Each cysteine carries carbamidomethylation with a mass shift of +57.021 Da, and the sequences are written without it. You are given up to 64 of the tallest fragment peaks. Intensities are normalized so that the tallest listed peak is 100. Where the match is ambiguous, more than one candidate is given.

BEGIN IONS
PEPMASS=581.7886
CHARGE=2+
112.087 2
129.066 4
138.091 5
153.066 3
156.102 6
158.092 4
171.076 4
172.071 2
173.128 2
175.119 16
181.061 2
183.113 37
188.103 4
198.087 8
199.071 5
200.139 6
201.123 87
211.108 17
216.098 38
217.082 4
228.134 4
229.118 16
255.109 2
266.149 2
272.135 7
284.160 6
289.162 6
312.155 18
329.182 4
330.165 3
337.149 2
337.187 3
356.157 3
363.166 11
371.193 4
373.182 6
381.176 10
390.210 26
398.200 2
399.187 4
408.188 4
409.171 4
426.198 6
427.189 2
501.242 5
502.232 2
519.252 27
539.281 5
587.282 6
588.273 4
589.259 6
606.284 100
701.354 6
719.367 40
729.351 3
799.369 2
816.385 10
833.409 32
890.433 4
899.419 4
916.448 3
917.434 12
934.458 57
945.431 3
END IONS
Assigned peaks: [(175.119, "y1 +R"), (289.162, "y2 +N"), (390.210, "y3 +T"), (519.252, "y4 +E"), (606.284, "y5 +S"), (719.367, "y6 +L"), (833.409, "y7 +N"), (934.458, "y8 +T"), (229.118, "b2 +EV"), (330.165, "b3 +T"), (158.092, "y1-NH3"), (272.135, "y2-NH3"), (373.182, "y3-NH3"), (501.242, "y4-H2O"), (588.273, "y5-H2O"), (589.259, "y5-NH3"), (701.354, "y6-H2O"), (816.385, "y7-NH3"), (916.448, "y8-H2O"), (917.434, "y8-NH3"), (211.108, "b2-H2O"), (312.155, "b3-H2O"), (426.198, "b4-H2O"), (539.281, "b5-H2O"), (201.123, "a2"), (188.103, "internal TN-CO"), (198.087, "internal TN-H2O"), (199.071, "internal SE-H2O"), (200.139, "internal NL-CO"), (216.098, "internal TN"), (217.082, "internal SE"), (228.134, "internal NL"), (329.182, "internal TNL"), (112.087, "immonium R-NH3")]
Proposed peptide: EVTNLSETNR [99%]
PTMs: none
Elemental formula: C46H79N15O20
Bond coverage: 8 of 9

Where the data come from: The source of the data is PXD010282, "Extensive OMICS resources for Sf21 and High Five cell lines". Organisms in this study: Spodoptera frugiperda and Trichoplusia ni. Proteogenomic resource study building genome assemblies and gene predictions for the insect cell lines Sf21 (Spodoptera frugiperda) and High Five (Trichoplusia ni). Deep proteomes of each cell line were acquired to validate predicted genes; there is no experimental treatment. Sample details: strain: Sf21; material: cells; extract: tryptic peptides, high pH reversed-phase prefractionated; method: MaxQuant Andromeda peak list, HCD FTMS. Proteolysis was carried out with trypsin. Fragment peaks have been charge-reduced to 1+ wherever their charge could be determined.